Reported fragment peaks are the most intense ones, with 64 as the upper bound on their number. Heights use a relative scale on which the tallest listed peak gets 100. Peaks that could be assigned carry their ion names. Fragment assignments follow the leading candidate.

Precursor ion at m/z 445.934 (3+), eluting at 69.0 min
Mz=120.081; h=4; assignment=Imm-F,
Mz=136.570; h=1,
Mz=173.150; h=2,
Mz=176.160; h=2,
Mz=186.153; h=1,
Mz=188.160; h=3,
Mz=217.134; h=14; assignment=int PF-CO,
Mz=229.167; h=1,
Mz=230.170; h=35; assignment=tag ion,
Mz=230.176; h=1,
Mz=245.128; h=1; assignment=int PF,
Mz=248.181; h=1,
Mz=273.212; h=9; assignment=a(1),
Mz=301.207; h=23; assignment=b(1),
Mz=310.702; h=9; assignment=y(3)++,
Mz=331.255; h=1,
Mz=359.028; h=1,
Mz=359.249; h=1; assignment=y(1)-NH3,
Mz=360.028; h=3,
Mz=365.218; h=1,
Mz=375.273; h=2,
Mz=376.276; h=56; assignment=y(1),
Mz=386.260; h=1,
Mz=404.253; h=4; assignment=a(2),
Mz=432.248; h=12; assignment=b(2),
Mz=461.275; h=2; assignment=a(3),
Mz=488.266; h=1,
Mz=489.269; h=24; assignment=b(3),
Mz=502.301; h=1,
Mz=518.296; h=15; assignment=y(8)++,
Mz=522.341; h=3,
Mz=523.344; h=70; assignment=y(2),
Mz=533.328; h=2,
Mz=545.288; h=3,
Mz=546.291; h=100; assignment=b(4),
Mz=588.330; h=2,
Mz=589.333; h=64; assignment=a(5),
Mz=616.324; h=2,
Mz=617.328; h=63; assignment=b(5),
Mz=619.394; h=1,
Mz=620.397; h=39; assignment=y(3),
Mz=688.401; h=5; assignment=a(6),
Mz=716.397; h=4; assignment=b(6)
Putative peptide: (+229.16)-AMGGAVPFK(+229.16), 0.99
PTMs: a TMT 6/10/11-plex tag on the N-terminus and a TMT 6/10/11-plex tag on K9
Chemical formula: C56[13C]8H104N12[15N]2O14S
Calculated monoisotopic mass: 1334.7786 Da
Matched intensity: 93%
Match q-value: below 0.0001
Organism: Homo sapiens
Order not fixed by the main ion series: none

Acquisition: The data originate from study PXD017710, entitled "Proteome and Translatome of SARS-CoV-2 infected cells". The biological material was derived from Homo sapiens. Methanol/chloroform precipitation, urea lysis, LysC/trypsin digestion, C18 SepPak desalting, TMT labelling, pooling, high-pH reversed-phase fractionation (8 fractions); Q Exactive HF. Sample conditions: run type: fraction series; material: cells; fraction: 7. Enzyme used for proteolysis: trypsin. Instrument: Q Exactive HF (fragmentation by HCD).